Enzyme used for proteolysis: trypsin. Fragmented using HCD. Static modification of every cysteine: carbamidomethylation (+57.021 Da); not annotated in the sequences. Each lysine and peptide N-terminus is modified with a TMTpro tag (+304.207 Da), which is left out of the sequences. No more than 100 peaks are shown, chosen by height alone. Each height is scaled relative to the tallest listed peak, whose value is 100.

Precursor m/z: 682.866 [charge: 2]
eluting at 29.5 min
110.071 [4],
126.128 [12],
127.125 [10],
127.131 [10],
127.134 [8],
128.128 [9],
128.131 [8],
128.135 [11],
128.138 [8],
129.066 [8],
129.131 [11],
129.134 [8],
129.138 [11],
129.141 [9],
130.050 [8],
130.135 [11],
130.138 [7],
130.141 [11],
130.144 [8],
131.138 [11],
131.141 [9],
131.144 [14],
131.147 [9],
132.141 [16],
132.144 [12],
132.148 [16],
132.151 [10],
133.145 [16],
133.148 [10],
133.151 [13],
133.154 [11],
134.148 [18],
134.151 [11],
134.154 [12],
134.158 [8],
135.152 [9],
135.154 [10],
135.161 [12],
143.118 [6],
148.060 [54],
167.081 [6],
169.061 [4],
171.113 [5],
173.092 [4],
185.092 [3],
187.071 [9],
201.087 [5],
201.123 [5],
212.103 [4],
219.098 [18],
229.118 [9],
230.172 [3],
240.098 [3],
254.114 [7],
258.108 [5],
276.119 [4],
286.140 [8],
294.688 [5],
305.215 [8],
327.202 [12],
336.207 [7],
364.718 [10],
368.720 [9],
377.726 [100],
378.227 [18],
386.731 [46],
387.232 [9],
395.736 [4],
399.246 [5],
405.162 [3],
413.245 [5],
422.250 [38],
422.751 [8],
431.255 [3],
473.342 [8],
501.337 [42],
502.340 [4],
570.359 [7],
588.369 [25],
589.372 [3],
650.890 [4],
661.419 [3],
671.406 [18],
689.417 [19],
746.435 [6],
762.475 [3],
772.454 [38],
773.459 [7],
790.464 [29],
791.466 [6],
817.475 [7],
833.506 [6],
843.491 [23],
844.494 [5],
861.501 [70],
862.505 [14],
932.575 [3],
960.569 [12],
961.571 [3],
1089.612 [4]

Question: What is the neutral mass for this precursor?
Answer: Mass (neutral) 1363.717 Da, computed as (m/z − 1.00728) × 2.

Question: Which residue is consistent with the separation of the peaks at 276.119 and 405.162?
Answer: Gap: 129.043 | Match: glutamate (E) | Residue mass: 129.043

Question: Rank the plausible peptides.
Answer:
1. PVSTTAVEGAE (99%)

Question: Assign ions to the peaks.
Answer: 861.501 [b6], 148.060 [y1], 501.337 [b2], 772.454 [b5-H2O], 790.464 [b5], 588.369 [b3], 843.491 [b6-H2O], 689.417 [b4], 671.406 [b4-H2O], 219.098 [y2], 134.148 [tag reporter], 132.148 [tag reporter], 133.145 [tag reporter], 132.141 [tag reporter], 131.144 [tag reporter], 862.505 [b6 13C], 133.151 [tag reporter], 960.569 [b7], 134.154 [tag reporter], 132.144 [tag reporter], 135.161 [tag reporter], 126.128 [tag reporter], 133.154 [tag reporter], 130.141 [tag reporter], 134.151 [tag reporter], 128.135 [tag reporter], 131.138 [tag reporter], 130.135 [tag reporter], 129.138 [tag reporter], 129.131 [tag reporter], 127.131 [tag reporter], 133.148 [tag reporter], 127.125 [tag reporter], 135.154 [tag reporter], 132.151 [tag reporter], 128.128 [tag reporter], 187.071 [internal EG], 229.118 [internal VE], 129.141 [tag reporter], 135.152 [tag reporter], 131.141 [tag reporter], 131.147 [tag reporter], 130.144 [tag reporter], 134.158 [tag reporter], 128.138 [tag reporter], 286.140 [internal VEG], 130.050 [y1-H2O], 129.066 [internal GA], 473.342 [a2], 129.134 [tag reporter], 128.131 [tag reporter], 127.134 [tag reporter], 305.215 [cleaved tag], 130.138 [tag reporter], 773.459 [b5-H2O 13C], 570.359 [b3-H2O], 833.506 [a6], 143.118 [internal AV-CO], 791.466 [b5 13C], 201.087 [y2-H2O], 844.494 [b6-H2O 13C], 201.123 [internal VE-CO], 171.113 [internal AV], 258.108 [y3-H2O], 276.119 [y3], 502.340 [b2 13C], 169.061 [internal EG-H2O], 1089.612 [b8], 173.092 [internal TA], 589.372 [b3 13C], 932.575 [a7], 961.571 [b7 13C], 405.162 [y4], 661.419 [a4]

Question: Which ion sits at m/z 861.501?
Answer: The annotation at m/z 861.501 is b6, which stands for the first 6 residues (PVSTTA), charge 1+.

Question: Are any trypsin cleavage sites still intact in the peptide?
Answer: The peptide contains none.

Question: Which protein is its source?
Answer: 26S proteasome non-ATPase regulatory subunit 5 (PSMD5, Q16401), residues 494 to 504.